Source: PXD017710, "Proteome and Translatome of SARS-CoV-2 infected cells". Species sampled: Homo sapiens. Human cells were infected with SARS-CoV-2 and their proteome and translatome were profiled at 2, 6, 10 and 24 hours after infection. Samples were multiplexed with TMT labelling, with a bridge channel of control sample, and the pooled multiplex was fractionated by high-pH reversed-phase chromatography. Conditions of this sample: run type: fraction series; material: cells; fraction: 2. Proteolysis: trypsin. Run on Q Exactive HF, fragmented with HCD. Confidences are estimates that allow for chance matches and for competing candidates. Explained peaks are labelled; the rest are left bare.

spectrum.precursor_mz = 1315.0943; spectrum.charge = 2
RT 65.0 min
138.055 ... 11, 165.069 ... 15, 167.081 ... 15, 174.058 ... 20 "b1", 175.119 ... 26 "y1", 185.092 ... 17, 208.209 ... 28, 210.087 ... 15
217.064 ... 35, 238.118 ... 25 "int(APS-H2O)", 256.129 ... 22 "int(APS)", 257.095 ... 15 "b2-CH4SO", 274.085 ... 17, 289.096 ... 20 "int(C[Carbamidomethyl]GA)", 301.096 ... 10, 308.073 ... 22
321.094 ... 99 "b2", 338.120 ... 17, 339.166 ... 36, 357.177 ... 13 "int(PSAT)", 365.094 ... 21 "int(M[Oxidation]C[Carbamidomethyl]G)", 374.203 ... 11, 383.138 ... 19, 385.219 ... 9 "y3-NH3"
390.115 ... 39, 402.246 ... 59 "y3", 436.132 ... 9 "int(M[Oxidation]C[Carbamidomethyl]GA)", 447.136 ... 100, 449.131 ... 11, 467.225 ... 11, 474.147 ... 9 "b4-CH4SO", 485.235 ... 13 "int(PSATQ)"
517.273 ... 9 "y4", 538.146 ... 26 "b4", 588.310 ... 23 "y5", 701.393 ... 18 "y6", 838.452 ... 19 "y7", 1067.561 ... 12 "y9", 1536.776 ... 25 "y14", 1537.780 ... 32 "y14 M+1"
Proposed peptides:
- [Acetyl]-MM[Oxidation]C[Carbamidomethyl]GAPSATQPATAETQHIADQVR, 80%
- [Acetyl]-M[Oxidation]MC[Carbamidomethyl]GAPSATQPATAETQHIADQVR, 10%
Too few site-determining ions to place the modification firmly.
Protein match: Cystatin-B (CSTB, P04080); Location: 1-24; Neutral mass: 2628.174 Da